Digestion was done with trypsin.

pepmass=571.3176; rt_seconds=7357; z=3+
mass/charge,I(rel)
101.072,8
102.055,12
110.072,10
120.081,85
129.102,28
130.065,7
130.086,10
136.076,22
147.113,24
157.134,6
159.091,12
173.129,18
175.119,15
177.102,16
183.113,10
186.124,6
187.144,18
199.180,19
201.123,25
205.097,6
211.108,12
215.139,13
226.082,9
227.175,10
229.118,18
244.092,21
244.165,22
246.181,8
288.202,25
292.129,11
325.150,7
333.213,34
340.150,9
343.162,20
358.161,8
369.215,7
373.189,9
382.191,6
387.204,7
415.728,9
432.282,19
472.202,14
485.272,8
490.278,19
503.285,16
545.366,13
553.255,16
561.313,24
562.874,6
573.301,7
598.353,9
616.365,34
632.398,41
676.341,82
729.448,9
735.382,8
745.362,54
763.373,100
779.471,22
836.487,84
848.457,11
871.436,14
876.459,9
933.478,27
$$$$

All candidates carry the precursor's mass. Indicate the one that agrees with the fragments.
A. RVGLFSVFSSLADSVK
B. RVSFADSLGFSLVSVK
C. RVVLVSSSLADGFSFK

The answer is B. Matched b and y ion counts: 3 for A, 15 for B and 1 for C.

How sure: 99%
Annotation:
- 147.113: y1+ +K
- 246.181: y2+ +V
- 333.213: y3+ +S
- 432.282: y4+ +V
- 545.366: y5+ +L
- 632.398: y6+ +S
- 779.471: y7+ +F
- 836.487: y8+ +G
- 490.278: b4+
- 561.313: b5+ +A
- 676.341: b6+ +D
- 763.373: b7+ +S
- 382.191: b7++
- 876.459: b8+ +L
- 933.478: b9+ +G
- 129.102: y1-H2O+
- 130.086: y1-NH3+
- 120.081: b2-NH3++
- 745.362: b7-H2O+
- 373.189: b7-H2O++
- 735.382: a7+
- 848.457: a8+
- 173.129: int SL-CO
- 177.102: int GF-CO
- 183.113: int SL-H2O
- 201.123: int SL
- 205.097: int GF
- 292.129: int GFS